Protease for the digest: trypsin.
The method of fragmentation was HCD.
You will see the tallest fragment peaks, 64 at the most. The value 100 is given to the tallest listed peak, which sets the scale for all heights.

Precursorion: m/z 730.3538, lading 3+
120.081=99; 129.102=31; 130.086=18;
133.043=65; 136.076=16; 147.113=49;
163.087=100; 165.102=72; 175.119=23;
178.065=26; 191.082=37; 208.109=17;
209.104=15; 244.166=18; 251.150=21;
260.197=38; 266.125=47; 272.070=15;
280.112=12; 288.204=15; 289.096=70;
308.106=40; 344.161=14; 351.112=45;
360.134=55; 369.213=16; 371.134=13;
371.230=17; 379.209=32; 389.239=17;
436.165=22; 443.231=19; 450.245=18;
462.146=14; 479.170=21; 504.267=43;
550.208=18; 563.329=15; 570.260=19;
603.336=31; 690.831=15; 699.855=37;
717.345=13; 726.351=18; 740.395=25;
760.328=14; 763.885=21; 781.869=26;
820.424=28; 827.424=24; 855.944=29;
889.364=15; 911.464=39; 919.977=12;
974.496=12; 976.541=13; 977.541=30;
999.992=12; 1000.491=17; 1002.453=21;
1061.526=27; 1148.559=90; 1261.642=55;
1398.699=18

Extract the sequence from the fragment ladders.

Precursor: m/z 730.3538; charge: 3+; neutral mass: 2188.040 Da.

y series | from C-terminus | start H2O + H+ (19.018):
y1 147.113: +128.095 = K
y2 260.197: +113.084 = L/I
y3 389.239: +129.042 = E
y4 504.267: +115.028 = D
y5 603.336: +99.069 = V
y6 740.395: +137.059 = H
y7 827.424: +87.029 = S
y8 974.496: +147.072 = F
y9 1061.526: +87.030 = S
y10 1148.559: +87.033 = S
y11 1261.642: +113.083 = L/I
y12 1398.699: +137.057 = H
Subtract the last y ion from the whole peptide (MH+): 790.35 = an unassigned stretch

Start at 1.007 (a proton) and follow the b series from the N-terminus:
b1 191.082: +190.075 = F with the terminal +43.01
b2 351.112: +160.030 = C(+57.02)
b3 479.170: +128.058 = Q
b4 550.208: +71.038 = A

Across the two ladders, b 550.208 to the complement of y 1398.699: 241.15 = a gap consistent with L/I + Q

Combined: [+43.0058]-FC[+57.0215]QA(241.15 Da)HLSSFSHVDELK. These steps give only the mass of each gap. L = Leu or Ile.

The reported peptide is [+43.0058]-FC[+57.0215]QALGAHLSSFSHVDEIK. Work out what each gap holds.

LGA accounts for the 241.15 gap (calc. 241.143).
Total: 2188.037 Da calculated, 2188.040 Da from the precursor.

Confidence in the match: 0.99
Peaks accounted for: [(120.081, "immonium F"), (129.102, "y1-H2O"), (130.086, "y1-NH3"), (133.043, "immonium C(cam)"), (147.113, "y1"), (163.087, "a1"), (191.082, "b1"), (209.104, "internal AH"), (251.150, "internal HL"), (260.197, "y2"), (266.125, "internal GAH"), (289.096, "internal C[+57.0215]Q"), (351.112, "b2"), (360.134, "internal C[+57.0215]QA"), (371.230, "y3-H2O"), (379.209, "internal LGAH"), (389.239, "y3"), (462.146, "b3-NH3"), (479.170, "b3"), (504.267, "y4"), (550.208, "b4"), (603.336, "y5"), (699.855, "y12++"), (740.395, "y6"), (763.885, "y14++"), (820.424, "y15++"), (827.424, "y7"), (855.944, "y16++"), (911.464, "y17-NH3++"), (919.977, "y17++"), (974.496, "y8"), (999.992, "y18++"), (1000.491, "y18++ isotope"), (1061.526, "y9"), (1148.559, "y10"), (1261.642, "y11"), (1398.699, "y12")]